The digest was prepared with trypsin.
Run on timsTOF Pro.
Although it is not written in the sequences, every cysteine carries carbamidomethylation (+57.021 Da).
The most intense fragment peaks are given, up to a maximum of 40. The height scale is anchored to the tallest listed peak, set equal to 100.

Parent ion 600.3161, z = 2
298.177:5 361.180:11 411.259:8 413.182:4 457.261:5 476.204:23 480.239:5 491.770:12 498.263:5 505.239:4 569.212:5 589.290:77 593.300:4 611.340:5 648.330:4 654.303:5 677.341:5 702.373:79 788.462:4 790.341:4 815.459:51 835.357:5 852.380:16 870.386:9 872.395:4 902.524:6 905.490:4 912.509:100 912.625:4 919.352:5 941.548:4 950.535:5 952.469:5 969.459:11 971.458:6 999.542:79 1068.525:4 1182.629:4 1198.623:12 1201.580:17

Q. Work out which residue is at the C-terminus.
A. Residue: arginine (R).

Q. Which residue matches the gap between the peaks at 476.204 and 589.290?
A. Spacing 113.086 -> leucine or isoleucine (L/I), residue mass 113.084.

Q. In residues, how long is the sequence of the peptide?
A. The peptide has 11 residues.

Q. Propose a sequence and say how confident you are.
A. AESPLIIDEGR
How sure: high

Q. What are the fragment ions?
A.
y3+	361.180
internal SPLI	411.259
y4+	476.204
b5-H2O+	480.239
y5+	589.290
b6+	611.340
y6+	702.373
y7+	815.459
y8+	912.509
y9+	999.542